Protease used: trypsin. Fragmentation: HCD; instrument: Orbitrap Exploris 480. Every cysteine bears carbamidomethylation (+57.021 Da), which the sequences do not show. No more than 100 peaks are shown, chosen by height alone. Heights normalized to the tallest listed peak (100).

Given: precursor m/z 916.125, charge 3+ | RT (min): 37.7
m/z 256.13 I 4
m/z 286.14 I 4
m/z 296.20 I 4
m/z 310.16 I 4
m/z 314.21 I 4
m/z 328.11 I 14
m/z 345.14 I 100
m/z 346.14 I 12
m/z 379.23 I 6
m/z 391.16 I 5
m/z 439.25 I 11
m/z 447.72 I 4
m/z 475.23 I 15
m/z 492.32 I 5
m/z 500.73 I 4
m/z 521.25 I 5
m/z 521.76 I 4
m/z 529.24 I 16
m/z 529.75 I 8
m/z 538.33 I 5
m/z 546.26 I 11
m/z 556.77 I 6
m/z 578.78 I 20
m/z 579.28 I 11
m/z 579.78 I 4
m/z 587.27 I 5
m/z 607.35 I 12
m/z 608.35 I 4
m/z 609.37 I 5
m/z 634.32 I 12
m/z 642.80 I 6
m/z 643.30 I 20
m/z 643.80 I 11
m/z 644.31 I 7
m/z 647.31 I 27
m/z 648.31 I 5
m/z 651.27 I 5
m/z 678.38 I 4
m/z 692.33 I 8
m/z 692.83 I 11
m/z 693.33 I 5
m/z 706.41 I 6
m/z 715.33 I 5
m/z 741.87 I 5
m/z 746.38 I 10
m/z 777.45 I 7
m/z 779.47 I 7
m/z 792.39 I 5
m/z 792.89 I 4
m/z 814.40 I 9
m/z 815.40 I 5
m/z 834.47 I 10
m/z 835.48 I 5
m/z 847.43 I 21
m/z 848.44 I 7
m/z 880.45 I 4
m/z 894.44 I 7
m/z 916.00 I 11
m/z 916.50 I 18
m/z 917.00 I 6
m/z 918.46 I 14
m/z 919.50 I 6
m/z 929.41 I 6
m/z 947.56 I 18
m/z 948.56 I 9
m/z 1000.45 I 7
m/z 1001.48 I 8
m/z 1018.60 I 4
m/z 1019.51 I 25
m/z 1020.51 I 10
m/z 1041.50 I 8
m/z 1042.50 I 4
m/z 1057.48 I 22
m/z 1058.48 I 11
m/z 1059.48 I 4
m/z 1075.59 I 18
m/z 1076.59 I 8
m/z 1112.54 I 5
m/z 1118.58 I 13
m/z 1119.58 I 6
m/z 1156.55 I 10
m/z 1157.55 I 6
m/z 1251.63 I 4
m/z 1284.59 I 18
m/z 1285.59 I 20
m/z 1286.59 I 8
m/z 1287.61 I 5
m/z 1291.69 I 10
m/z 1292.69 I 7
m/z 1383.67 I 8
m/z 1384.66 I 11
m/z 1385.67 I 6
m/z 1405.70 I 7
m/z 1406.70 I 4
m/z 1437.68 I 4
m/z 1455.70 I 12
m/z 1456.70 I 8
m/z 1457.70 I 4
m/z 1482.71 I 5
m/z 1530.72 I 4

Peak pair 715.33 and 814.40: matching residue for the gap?
The gap amounts to 99.07; the matching residue is valine (V) at residue mass 99.07.

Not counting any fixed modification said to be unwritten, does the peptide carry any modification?
Yes, this peptide carries biotinylation on K3.

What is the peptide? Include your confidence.
TMK[+226.0776]QVDAGVEVAPAPILDVAGLPND 90%

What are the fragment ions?
y3 (345.14); b8 (1057.48); b9++ (578.78); b10 (1285.59); b10++ (643.30); b8++ (529.24); y3-NH3 (328.11); y3 iso1 (346.14); b12 (1455.70); int(PAPILD) (607.35); b8 iso1 (1058.48); b9++ iso1 (579.28); b11++ (692.83); int(PILD) (439.25); b10++ iso1 (643.80); b11 (1384.66); y13 (1291.69); b9 (1156.55); b5 (814.40); b8++ iso1 (529.75); b10 iso1 (1286.59); b12 iso1 (1456.70); y13 iso1 (1292.69); b7 (1000.45); b10++ iso2 (644.31); int(PAPI) (379.23); b11 iso1 (1385.67); b9 iso1 (1157.55); b5 iso1 (815.40); b3 (587.27); b4 (715.33); b11++ iso1 (693.33); int(PAPIL) (492.32); int(PILDV) (538.33); b9++ iso2 (579.78); b7++ (500.73); int(PAPILD) iso1 (608.35); b12 iso2 (1457.70); int(VDA) (286.14); b12-H2O (1437.68); b8 iso2 (1059.48)

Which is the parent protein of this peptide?
GNAT family N-acetyltransferase (HNV28_35680, Q8VQY0), residues 2 to 26.

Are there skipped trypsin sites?
Zero.